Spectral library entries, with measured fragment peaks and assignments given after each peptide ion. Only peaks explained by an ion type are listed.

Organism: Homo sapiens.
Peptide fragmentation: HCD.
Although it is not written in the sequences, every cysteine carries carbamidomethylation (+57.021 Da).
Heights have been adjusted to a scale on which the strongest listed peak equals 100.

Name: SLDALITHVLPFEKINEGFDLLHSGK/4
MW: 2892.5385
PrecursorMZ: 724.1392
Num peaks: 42
120.080 5 Imm-F
129.101 24 y1-H2O
147.111 6 y1
173.127 100 a2
185.163 10 internal-VL-CO
187.070 6 internal-DA
201.122 20 b2
213.158 3 internal-VL
225.097 4 internal-HS
239.112 8 internal-TH
240.133 8 internal-EK-H2O
245.126 4 internal-PF
258.142 3 internal-EK
291.163 13 y3
300.153 14 internal-LDA
316.148 12 b3
338.179 5 internal-THV
342.200 3 internal-DLL
374.168 7 internal-PFE
410.211 5 y4-H2O
428.221 20 y4
451.263 7 internal-ITHV
502.263 7 internal-PFEK
541.305 6 y5
615.348 3 internal-PFEKI
654.389 6 y6
729.387 4 y13²⁺
769.418 5 y7
851.458 4 b8
858.437 4 y15-H2O²⁺
898.477 6 y24³⁺
907.464 4 y16-NH3²⁺
915.973 7 y16²⁺
916.467 11 y8
950.528 6 b9
964.004 3 y17-NH3²⁺
972.501 9 y17²⁺
973.501 11 y9
1090.577 3 y19²⁺
1102.549 4 y10
1216.584 15 y11
1329.666 11 y12
Probability: 99%

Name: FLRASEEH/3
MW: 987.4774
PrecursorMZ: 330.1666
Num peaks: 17
102.055 3 Imm-E
110.072 40 Imm-H
120.081 100 Imm-F
156.077 44 y1
159.077 2 internal-AS
209.134 1 b3²⁺
233.165 4 a2
267.109 7 y2-H2O
270.192 2 internal-LR
285.120 4 y2
355.665 1 y6-H2O²⁺
364.670 12 y6²⁺
396.151 1 y3-H2O
412.206 7 y7-H2O²⁺
421.211 49 y7²⁺
444.219 2 internal-RASE
572.236 2 y5
Probability: 98%

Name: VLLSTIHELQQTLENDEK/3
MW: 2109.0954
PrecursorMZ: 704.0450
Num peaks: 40
110.072 11 Imm-H
129.104 13 y1-H2O
147.114 8 y1
185.166 100 a2
201.125 3 internal-LS
213.161 72 b2
251.152 7 internal-IH
258.145 14 y2-H2O
267.110 4 internal-HE
276.158 21 y2
359.124 3 internal-END
391.184 8 y3
439.232 4 internal-STIH
479.733 3 y8-H2O²⁺
505.230 19 y4
508.253 3 internal-HELQ
634.272 29 y5
733.850 9 y12-NH3²⁺
742.360 22 y12²⁺
747.354 19 y6
794.449 14 b14-H2O²⁺
798.904 3 y13²⁺
840.925 4 y14-NH3²⁺
848.403 24 y7
849.418 13 y14²⁺
883.940 8 y15-H2O²⁺
892.946 24 y15²⁺
940.484 11 y16-H2O²⁺
940.979 17 y16-NH3²⁺
949.484 50 y16²⁺
959.444 9 y8-NH3
976.470 12 y8
997.509 3 y17-NH3²⁺
1006.023 7 y17²⁺
1087.491 8 y9-NH3
1104.528 7 y9
1134.643 4 b10
1217.604 17 y10
1346.668 12 y11
1483.718 12 y12
Probability: 99%

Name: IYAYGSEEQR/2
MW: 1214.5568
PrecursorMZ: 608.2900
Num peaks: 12
136.077 59 Imm-Y
175.121 8 y1
207.116 12 internal-YA-CO
235.112 6 internal-YA
249.163 81 a2
277.159 45 b2
348.195 19 b3
561.274 6 y4
705.328 51 y6
868.392 63 y7
939.427 100 y8
1102.494 22 y9
Probability: 99%

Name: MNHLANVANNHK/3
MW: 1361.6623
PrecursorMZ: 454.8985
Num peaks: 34
110.072 48 Imm-H
129.103 31 y1-H2O
223.157 8 internal-HL-CO
229.066 7 b2-NH3
251.152 17 internal-HL
252.111 20 internal-NH
266.163 11 y2-H2O
284.173 26 y2
292.151 15 y5²⁺
332.650 5 b6-NH3²⁺
341.161 8 b6²⁺
341.687 9 y6²⁺
365.142 8 b3-H2O
365.194 7 internal-NHL
383.152 37 b3
398.217 12 y3
437.190 13 internal-ANNH
449.224 9 precursor-NH3³⁺
468.241 8 a4
479.214 8 b4-NH3
495.235 26 y4-NH3
496.237 29 b4
512.261 59 y4
550.791 7 y10-NH3²⁺
559.295 14 y10²⁺
566.272 21 y5-NH3
567.275 29 b5
583.299 100 y5
653.323 8 a6
664.284 15 b6-NH3
681.318 67 b6
780.388 18 b7
796.409 8 y7
867.454 14 y8
Probability: 99%